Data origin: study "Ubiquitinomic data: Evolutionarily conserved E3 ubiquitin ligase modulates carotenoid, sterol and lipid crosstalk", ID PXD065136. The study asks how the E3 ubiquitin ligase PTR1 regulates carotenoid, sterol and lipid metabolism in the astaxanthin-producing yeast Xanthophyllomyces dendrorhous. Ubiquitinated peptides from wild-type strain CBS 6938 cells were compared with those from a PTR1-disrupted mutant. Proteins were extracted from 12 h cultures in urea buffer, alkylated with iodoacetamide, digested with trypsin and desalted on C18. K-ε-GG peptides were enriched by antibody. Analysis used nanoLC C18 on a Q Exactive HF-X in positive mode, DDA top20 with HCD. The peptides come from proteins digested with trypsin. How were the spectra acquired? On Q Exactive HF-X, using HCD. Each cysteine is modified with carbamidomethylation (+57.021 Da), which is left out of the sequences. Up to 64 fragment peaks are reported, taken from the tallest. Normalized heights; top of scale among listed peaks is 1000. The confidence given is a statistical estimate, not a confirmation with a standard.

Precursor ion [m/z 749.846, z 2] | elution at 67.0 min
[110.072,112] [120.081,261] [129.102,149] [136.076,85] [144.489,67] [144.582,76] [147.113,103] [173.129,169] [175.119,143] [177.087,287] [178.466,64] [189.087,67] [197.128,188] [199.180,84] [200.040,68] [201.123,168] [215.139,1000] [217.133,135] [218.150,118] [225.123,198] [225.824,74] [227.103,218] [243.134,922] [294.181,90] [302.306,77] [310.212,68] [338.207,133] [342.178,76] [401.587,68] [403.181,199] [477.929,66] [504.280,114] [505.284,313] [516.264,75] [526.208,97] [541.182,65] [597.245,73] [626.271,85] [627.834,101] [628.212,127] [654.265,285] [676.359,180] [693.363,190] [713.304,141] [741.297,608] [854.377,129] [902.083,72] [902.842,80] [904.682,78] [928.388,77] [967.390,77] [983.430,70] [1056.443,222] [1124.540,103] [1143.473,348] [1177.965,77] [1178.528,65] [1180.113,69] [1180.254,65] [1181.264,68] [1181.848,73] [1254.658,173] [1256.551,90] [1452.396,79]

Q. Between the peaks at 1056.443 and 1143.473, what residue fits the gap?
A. The interval measures 87.030 and matches serine (S), residue mass 87.032.

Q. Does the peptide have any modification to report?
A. No, nothing to report.

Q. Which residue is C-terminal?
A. The residue is alanine (A).

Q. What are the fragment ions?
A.
m/z 177.087: y2 +SA
m/z 403.181: y4 +PE
m/z 516.264: y5 +L
m/z 928.388: y8 +CDH
m/z 1056.443: y10 +GA
m/z 1143.473: y11 +S
m/z 1256.551: y12 +L
m/z 243.134: b2 +EL
m/z 983.430: b9
m/z 225.123: b2-H2O
m/z 338.207: b3-H2O
m/z 215.139: a2
m/z 526.208: int(CDHL)
m/z 110.072: immonium H

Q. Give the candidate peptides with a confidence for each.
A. ELLSGACDHLPESA [99%]

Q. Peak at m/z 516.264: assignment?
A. The peak at m/z 516.264 belongs to y5, i.e. the last 5 residues (LPESA), charge 1+.